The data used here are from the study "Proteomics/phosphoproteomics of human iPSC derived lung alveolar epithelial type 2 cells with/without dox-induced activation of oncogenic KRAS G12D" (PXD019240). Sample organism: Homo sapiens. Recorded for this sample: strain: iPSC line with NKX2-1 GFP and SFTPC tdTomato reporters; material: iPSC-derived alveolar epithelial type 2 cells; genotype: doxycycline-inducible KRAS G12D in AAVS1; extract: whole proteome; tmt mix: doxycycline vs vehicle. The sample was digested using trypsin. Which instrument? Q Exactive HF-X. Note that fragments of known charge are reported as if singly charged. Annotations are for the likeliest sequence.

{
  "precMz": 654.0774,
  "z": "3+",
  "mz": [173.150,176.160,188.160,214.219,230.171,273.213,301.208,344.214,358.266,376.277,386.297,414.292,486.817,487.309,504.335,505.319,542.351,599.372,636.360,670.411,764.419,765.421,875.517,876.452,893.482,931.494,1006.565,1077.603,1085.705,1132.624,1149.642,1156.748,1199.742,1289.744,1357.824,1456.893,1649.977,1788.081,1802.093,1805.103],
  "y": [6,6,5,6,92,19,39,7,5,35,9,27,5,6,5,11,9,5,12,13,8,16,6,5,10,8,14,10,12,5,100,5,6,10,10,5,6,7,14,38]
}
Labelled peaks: 376.277 (y1 +K[TMT6plex]), 504.335 (y2 +Q), 875.517 (y6), 487.309 (b3 +[TMT6plex]-GVT), 486.817 (b6^2+ +AGK[TMT6plex]), 1085.705 (b7 +I), 1156.748 (b8 +A), 1357.824 (b10 +SN), 1456.893 (b11 +V), 670.411 (b10-H2O^2+), 358.266 (a2), 230.171 (cleaved tag)
First choice: [TMT6plex]-GVTAGK[TMT6plex]IASNVQK[TMT6plex]
Estimated confidence: firm
Modifications: a TMT 6/10/11-plex tag on the N-terminus, a TMT 6/10/11-plex tag on K6 and a TMT 6/10/11-plex tag on K13; Explained intensity: 32%; Cleavages seen: 7 of 12; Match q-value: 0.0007; Precursor neutral mass: 1959.210 Da; Order not shown by the fragments: G1-T3, A4-K6, S9-N10